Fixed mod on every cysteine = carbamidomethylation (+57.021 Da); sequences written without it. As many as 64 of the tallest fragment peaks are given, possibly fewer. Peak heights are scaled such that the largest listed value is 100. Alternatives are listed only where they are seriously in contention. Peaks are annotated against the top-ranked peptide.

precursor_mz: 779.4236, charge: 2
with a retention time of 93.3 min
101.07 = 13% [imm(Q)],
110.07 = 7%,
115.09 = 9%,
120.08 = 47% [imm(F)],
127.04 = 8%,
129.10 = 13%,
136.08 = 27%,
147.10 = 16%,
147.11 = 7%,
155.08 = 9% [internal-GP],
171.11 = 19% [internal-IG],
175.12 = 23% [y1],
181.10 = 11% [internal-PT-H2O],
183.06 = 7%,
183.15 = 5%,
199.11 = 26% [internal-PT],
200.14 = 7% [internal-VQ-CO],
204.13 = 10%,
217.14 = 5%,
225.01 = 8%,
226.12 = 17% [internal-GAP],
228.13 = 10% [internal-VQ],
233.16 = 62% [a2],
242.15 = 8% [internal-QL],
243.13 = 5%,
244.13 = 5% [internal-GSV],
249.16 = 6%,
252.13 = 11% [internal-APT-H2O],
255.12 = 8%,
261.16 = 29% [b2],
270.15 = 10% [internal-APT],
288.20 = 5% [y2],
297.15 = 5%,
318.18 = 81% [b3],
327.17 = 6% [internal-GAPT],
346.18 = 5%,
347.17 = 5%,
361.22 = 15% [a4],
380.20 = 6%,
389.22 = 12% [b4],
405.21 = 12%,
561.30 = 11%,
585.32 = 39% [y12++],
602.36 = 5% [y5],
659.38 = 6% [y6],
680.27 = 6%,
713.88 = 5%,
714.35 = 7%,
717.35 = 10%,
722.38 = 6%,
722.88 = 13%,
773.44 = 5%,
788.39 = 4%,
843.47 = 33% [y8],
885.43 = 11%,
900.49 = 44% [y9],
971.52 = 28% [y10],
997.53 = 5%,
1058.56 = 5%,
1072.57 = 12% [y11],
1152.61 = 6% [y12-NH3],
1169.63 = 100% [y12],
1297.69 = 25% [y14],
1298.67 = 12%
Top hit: FIGAPTAGPSGSVQLR
How sure: 99%
Competing matches: none found
Modifications: none | Formula: C69H112N20O21 | Monoisotopic mass: 1556.8311 Da | Precursor mass error: +1.0 ppm | Intensity explained: 73% | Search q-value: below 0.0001 | Neutral mass: 1556.833 Da | Residues the ladder does not order: F1-I2, P9-S10, S12-Q14

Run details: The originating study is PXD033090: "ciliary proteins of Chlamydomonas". Organism of origin: Chlamydomonas reinhardtii. Recorded for this sample: strain: 21gr (CC-1690, mt+); genotype: wild type; material: cilia. Proteins were cut into peptides with trypsin. Setup: Q Exactive HF, HCD.